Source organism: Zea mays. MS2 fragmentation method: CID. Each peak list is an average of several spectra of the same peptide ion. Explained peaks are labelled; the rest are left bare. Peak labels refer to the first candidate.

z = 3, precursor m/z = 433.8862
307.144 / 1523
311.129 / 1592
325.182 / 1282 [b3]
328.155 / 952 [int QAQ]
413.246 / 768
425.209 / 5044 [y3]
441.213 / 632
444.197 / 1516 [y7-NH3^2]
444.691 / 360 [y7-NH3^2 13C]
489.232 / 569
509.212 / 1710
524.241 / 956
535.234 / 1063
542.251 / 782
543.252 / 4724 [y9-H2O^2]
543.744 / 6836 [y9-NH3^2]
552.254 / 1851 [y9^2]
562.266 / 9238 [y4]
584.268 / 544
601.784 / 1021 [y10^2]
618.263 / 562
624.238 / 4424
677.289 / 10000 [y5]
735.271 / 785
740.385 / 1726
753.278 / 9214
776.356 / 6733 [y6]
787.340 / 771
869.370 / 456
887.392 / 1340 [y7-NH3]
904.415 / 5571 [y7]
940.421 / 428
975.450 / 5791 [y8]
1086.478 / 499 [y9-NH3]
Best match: PVQAQVDHSYR, probability 99%
Molecular formula: C56H86N18O18; Calculated monoisotopic mass: 1298.6367 Da; Explained intensity: 69%; Cleavages seen: 8 of 10